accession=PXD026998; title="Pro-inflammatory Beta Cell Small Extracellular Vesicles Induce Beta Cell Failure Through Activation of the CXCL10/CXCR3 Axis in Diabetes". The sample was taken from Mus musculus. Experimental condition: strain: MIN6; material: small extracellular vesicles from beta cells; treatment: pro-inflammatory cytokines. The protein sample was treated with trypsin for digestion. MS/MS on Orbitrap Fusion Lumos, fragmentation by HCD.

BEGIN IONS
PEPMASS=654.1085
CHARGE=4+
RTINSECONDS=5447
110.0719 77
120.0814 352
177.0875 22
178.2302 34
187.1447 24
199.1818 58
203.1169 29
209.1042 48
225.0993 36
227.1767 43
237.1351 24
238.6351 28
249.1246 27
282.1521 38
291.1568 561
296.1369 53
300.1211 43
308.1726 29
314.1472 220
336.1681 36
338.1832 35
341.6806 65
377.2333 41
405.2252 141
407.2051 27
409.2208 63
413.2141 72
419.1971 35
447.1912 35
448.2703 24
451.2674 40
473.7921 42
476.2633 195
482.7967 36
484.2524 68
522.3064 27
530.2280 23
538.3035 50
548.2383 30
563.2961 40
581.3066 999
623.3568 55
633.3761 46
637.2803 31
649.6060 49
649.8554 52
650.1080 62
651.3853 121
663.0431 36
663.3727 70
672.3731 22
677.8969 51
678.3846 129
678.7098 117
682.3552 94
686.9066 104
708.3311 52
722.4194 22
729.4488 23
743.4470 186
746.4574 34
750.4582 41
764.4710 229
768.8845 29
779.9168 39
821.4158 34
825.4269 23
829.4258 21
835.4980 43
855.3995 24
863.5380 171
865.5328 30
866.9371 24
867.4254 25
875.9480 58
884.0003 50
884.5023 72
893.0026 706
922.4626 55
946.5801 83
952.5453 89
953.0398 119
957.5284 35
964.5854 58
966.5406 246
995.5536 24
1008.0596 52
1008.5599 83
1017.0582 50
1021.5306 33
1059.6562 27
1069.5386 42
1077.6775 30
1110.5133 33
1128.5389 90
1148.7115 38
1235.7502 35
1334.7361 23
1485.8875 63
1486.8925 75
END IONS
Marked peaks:
177.09: y(2) +AS
314.15: y(3) +H
413.21: y(4) +V
484.25: y(5) +A
581.31: y(6) +P
291.16: y(6)++
682.36: y(7) +T
341.68: y(7)++
829.43: y(8) +F
1128.54: y(11) +PSD
768.88: y(15)++
825.43: y(16)++ +L
875.95: y(17)++ +T
227.18: b(2) +LL
451.27: b(4) +SH
538.30: b(5) +S
651.39: b(6) +L
764.47: b(7) +L
863.54: b(8) +V
964.59: b(9) +T
482.80: b(9)++
1077.68: b(10) +L
1148.71: b(11) +A
1235.75: b(12) +S
686.91: b(13)++ +H
1485.89: b(14) +L
743.45: b(14)++
835.50: b(16)++ +PS
893.00: b(17)++ +D
966.54: b(18)++ +F
1017.06: b(19)++ +T
678.38: b(19)+++
296.14: y(3)-H2O
563.30: y(6)-H2O
282.15: y(6)-H2O++
1110.51: y(11)-H2O
866.94: y(17)-H2O++
633.38: b(6)-H2O
746.46: b(7)-H2O
946.58: b(9)-H2O
473.79: b(9)-H2O++
1059.66: b(10)-H2O
677.90: b(13)-H2O++
884.00: b(17)-H2O++
957.53: b(18)-H2O++
1008.06: b(19)-H2O++
199.18: a(2)
649.61: precursor-H2O++++
649.86: precursor-NH3++++
209.10: int HA
225.10: int SH
237.14: int VH
249.12: int FT
300.12: int PSD
308.17: int AVH
338.18: int LSH
405.23: int PAVH
409.22: int LASH
447.19: int PSDF
476.26: int PAVHA
548.24: int PSDFT
110.07: H immonium
120.08: F immonium
650.11: precursor-NH3++++ M+1
884.50: b(17)-H2O++ M+1
1008.56: b(19)-H2O++ M+1
1486.89: b(14) M+1
Top hit: LLSHSLLVTLASHLPSDFTPAVHAS (prob. 0.99)
Modifications: none; Formula: C119H189N31O35; Monoisotopic mass: 2612.3962 Da; Error: +3.3 ppm; Bonds covered: 20 of 24; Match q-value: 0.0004; Protein: Hemoglobin subunit alpha (HBA, P01966); Organism: Bos taurus; Termini: one end was not made by the enzyme